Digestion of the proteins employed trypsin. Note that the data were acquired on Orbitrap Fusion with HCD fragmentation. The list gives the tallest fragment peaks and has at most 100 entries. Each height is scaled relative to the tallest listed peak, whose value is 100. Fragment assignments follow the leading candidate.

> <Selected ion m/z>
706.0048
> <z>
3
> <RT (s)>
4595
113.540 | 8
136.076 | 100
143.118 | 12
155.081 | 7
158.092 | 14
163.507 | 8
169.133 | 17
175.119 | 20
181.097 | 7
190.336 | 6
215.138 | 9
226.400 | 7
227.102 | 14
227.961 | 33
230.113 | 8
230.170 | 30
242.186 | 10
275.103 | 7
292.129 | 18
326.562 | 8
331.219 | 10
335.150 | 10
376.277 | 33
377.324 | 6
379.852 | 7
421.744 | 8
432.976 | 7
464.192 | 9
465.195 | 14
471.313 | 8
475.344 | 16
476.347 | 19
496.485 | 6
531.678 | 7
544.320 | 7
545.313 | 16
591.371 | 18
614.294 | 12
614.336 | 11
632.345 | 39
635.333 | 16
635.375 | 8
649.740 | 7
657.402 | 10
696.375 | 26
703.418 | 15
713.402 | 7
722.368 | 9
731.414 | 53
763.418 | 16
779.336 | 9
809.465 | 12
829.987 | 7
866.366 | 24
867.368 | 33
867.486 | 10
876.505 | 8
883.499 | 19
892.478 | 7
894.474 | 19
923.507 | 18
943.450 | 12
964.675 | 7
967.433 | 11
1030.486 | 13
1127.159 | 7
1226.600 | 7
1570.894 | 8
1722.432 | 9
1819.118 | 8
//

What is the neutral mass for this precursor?
Multiplying (m/z − 1.00728) by 3 gives a neutral mass of 2114.993 Da.

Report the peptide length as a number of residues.
Residues: 16.

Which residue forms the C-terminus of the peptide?
The residue is arginine (R).

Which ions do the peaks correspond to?
136.076 immonium Y; 158.092 y1-17; 175.119 y1; 230.170 cleaved tag; 331.219 b1; 335.150 y2; 464.192 y3; 465.195 int. DSVY; 545.313 b3; 614.336 b4-18; 632.345 b4; 703.418 a5; 713.402 b5-18; 731.414 b5; 779.336 y6; 866.366 y7; 894.474 b6

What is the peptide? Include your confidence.
(+229.16)-TVDSVYQEVSSIDEC(+57.02)R - confident, 99%